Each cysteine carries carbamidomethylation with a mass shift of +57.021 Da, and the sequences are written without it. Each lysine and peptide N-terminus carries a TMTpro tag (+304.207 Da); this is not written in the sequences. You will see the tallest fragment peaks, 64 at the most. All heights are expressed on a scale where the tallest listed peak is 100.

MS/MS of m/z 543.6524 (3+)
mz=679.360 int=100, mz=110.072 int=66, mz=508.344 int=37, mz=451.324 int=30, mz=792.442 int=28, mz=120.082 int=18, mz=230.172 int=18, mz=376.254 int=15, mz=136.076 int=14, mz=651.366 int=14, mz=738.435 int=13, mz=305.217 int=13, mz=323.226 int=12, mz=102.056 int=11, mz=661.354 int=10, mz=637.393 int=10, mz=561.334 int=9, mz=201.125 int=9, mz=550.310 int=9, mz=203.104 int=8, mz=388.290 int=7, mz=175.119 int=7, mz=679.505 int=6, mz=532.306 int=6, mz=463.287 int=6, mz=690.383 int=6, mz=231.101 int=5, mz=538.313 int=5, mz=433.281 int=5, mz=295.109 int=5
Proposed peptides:
1) ASSEIVTEGK - almost certain, 99%
Modifications: only the fixed ones
Calculated monoisotopic mass: 1627.9278 Da
Explained intensity: 63%
Cleavages seen: 8 of 9
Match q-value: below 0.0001
Source protein: Sentrin-specific protease 7 (Senp7, Q8BUH8)
Location: 11-20
Order not fixed by the main ion series: S3-E4
Ion assignments:
mz=679.360 int=100 b4, mz=110.072 int=66 unassigned, mz=508.344 int=37 y2, mz=451.324 int=30 y1, mz=792.442 int=28 b5, mz=120.082 int=18 unassigned, mz=230.172 int=18 unassigned, mz=376.254 int=15 b1, mz=136.076 int=14 unassigned, mz=651.366 int=14 a4, mz=738.435 int=13 y4, mz=305.217 int=13 cleaved tag, mz=323.226 int=12 unassigned, mz=102.056 int=11 Imm-E, mz=661.354 int=10 b4-H2O, mz=637.393 int=10 y3, mz=561.334 int=9 unassigned, mz=201.125 int=9 int VT, mz=550.310 int=9 unassigned, mz=203.104 int=8 int TE-CO, mz=388.290 int=7 unassigned, mz=175.119 int=7 unassigned, mz=679.505 int=6 unassigned, mz=532.306 int=6 b3-H2O, mz=463.287 int=6 b2, mz=690.383 int=6 unassigned, mz=231.101 int=5 int TE, mz=538.313 int=5 unassigned, mz=433.281 int=5 unassigned, mz=295.109 int=5 unassigned

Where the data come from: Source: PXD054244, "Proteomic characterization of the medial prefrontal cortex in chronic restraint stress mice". This sample is of Mus musculus origin. Sample details: material: medial prefrontal cortex. Digestion of the proteins employed trypsin. The peptides were measured on Orbitrap Fusion Lumos.